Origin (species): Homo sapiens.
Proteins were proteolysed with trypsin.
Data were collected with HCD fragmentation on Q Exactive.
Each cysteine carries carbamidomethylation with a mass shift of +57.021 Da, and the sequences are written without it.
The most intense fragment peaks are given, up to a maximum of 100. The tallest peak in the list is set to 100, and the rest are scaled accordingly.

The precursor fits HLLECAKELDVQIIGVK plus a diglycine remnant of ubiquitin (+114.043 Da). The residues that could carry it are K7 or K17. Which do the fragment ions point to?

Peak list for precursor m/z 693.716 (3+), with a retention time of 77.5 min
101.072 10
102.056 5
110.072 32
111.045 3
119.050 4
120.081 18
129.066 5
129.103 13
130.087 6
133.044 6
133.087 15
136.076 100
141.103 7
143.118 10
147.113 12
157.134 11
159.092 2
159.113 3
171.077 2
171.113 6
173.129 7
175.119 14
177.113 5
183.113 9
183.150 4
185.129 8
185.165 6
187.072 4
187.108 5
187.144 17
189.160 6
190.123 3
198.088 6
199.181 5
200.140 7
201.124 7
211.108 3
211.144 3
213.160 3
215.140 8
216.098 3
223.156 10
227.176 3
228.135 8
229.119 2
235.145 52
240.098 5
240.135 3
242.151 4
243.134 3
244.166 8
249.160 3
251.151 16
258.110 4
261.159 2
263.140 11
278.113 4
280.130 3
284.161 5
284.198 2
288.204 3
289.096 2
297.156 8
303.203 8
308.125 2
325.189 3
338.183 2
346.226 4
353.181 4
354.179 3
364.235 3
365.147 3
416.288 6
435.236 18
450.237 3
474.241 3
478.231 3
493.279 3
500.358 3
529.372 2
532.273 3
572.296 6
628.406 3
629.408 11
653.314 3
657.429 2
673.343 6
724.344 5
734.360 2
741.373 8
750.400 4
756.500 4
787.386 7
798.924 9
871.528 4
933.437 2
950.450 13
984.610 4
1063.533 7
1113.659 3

Modification at K7 explains y1 at 147.113, y3 at 303.203 and y4 at 416.288; modification at K17 does not. Site assignment: K7 (HLLECAK(+114.04)ELDVQIIGVK).

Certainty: near certain, 99%
Interpreted peaks: 101.072 = Q immonium, 102.056 = E immonium, 110.072 = H immonium, 129.103 = y1-18, 130.087 = y1-17, 133.044 = C(cam) immonium, 147.113 = y1, 223.156 = a2, 251.151 = b2, 303.203 = y3, 346.226 = b3-18, 364.235 = b3, 416.288 = y4, 493.279 = b4, 529.372 = y5, 653.314 = b5, 657.429 = y6, 724.344 = b6, 756.500 = y7, 871.528 = y8, 984.610 = y9, 1113.659 = y10